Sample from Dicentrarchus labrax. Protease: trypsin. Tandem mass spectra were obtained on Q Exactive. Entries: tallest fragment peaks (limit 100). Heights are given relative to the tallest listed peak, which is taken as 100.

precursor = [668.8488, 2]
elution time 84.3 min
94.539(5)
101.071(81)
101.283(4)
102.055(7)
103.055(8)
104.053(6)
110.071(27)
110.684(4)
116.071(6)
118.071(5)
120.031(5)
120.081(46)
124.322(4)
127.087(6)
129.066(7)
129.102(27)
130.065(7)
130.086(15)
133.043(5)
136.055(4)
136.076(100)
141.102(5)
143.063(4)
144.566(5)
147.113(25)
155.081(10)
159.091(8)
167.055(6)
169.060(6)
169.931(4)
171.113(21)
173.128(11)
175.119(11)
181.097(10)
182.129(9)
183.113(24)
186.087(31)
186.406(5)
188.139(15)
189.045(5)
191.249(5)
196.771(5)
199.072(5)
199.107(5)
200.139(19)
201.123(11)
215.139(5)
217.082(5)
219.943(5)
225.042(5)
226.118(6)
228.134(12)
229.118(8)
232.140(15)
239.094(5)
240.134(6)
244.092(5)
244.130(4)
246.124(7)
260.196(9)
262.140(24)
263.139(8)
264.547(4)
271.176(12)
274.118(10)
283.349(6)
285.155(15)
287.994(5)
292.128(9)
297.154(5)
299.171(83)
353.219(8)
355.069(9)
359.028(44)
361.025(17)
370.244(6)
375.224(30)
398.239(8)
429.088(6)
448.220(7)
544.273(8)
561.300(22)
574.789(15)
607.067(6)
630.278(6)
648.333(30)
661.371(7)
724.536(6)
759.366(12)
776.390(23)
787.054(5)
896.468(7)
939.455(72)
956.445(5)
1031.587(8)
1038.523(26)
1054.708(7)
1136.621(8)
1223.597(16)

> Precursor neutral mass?
Using (m/z − 1.00728) × 2, the mass is 1335.683 Da.

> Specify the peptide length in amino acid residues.
11 residues.

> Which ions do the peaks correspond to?
147.113: y1+; 262.140: y2+; 375.224: y3+; 648.333: y5+; 939.455: y7+; 1038.523: y8+; 1223.597: y10+; 171.113: b2+; 299.171: b3+; 398.239: b4+; 561.300: b5+; 776.390: b7+; 129.102: y1-H2O+; 130.086: y1-NH3+; 244.130: y2-H2O+; 574.789: y9-H2O++; 544.273: b5-NH3+; 759.366: b7-NH3+; 271.176: a3+; 370.244: a4+; 186.087: GQ internal; 200.139: QV-CO internal; 201.123: LD-CO internal; 228.134: QV internal; 229.118: LD internal; 246.124: SW-CO internal; 263.139: VY internal; 274.118: SW internal; 285.155: GQV internal; 292.128: YQ internal; 448.220: GQVY internal; 101.071: immonium Q; 136.076: immonium Y; 159.091: immonium W

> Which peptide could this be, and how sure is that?
- IGQVYQSWLDK (prob. 0.99)

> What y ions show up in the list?
y1, y2, y3, y5, y7, y8 and y10.

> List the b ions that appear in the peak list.
b2, b3, b4, b5 and b7.

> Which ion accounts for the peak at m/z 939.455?
m/z 939.455 = y7+; the last 7 residues (YQSWLDK), charge 1+.

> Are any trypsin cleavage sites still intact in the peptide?
Zero.